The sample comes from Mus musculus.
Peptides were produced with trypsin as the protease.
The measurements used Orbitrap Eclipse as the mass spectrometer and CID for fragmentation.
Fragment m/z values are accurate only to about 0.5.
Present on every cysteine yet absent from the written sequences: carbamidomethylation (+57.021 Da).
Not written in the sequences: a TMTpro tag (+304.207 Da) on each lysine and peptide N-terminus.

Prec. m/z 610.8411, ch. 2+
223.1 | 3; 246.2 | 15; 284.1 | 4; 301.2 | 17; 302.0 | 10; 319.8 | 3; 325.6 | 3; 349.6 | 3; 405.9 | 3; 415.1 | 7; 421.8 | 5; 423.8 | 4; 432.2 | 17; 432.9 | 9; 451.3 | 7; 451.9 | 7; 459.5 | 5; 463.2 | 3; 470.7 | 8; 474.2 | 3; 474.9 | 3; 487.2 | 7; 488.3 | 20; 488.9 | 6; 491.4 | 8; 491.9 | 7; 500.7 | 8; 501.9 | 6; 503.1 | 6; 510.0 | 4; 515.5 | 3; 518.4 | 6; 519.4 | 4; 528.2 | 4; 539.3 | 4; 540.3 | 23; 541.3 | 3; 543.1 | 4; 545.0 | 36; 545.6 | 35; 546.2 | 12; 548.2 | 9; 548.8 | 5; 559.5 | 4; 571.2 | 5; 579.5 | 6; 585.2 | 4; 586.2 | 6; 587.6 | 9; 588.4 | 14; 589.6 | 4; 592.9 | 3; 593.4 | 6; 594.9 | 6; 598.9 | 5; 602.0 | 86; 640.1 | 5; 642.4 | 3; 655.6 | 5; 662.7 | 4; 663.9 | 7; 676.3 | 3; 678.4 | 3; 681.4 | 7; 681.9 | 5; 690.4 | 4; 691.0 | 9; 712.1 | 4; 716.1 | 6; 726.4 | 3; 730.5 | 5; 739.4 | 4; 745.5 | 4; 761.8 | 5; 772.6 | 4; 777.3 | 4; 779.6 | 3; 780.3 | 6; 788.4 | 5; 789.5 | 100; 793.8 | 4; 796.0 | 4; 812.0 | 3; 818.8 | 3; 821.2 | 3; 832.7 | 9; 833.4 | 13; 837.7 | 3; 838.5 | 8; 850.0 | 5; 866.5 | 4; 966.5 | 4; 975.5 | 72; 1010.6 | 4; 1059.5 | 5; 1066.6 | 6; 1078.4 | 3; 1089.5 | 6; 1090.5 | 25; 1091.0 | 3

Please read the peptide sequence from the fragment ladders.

From precursor m/z 610.8411 and charge 2+, the neutral mass comes to 1219.668 Da.

y ladder, read from the C-terminal end, beginning with water plus a proton (19.018):
y2 246.2: +227.2 = a gap consistent with A + R, or L/I + N, or Q + V
y3 432.2: +186.0 = W
y4 545.0: +112.8 = L/I
y6 730.5: +185.5 = a gap consistent with A + N, or G + Q
From the last y ion to the intact peptide (MH+): 490.2 = W with the terminal +304.21

Here is the b series, read from the N-terminus and starting from a proton (1.007):
b1 491.4: +490.4 = W with the terminal +304.21
b3 676.3: +184.9 = a gap consistent with A + N, or G + Q
b4 789.5: +113.2 = L/I
b5 975.5: +186.0 = W
b6 1089.5: +114.0 = N
From the final b ion to the whole peptide (MH+ minus water): 113.2 = L/I

These singly charged ions give only part of the sequence: W[184.9 Da]LWNL. L = Leu or Ile.

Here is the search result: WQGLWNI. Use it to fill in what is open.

QG accounts for the 184.9 gap (calc. 185.080).
Whole peptide: calculated 1219.667 Da, measured 1219.668.

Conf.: high
Fragment assignments: 789.5: b4, 602.0: precursor-H2O^2, 975.5: b5, 545.0: y4, 432.2: y3, 246.2: y2, 491.4: b1, 1089.5: b6, 730.5: y6, 463.2: a1, 676.3: b3